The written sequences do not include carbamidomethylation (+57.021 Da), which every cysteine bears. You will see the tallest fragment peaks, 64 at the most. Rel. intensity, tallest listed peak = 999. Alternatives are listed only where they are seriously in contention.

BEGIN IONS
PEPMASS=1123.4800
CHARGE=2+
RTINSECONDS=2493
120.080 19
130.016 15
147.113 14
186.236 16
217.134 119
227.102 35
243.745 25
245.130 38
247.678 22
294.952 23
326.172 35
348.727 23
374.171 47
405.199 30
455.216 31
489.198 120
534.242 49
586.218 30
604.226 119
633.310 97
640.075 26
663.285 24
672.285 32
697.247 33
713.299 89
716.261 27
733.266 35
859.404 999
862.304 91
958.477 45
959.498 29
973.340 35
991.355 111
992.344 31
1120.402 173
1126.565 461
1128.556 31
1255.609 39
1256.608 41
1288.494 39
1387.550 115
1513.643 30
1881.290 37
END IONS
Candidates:
#1 PFEDDEEEEPAVPEVEEEK [firm, 99%]
Modified residues: none
Elemental formula: C96H140N20O42
Monoisotopic mass: 2244.9434 Da
Intensity explained: 88%
Backbone bonds with an ion: 14 of 18
Organism: Homo sapiens
Measured neutral mass: 2244.945 Da
Order taken from the database: P1-F2, P10-A11, P13-E14
Fragment matches: 147.113 (y1); 405.199 (y3); 534.242 (y4); 633.310 (y5); 859.404 (y7); 958.477 (y8); 1126.565 (y10); 1255.609 (y11); 245.130 (b2); 374.171 (b3); 489.198 (b4); 604.226 (b5); 733.266 (b6); 862.304 (b7); 991.355 (b8); 1120.402 (b9); 1288.494 (b11); 1387.550 (b12); 586.218 (b5-H2O); 973.340 (b8-H2O); 217.134 (a2); 227.102 (internal EP); 326.172 (internal VPE); 455.216 (internal PEVE); 713.299 (internal PEVEEE); 120.080 (imm(F)); 1256.608 (y11 isotope)

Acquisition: The sample was obtained from Homo sapiens. The data were collected using HCD fragmentation.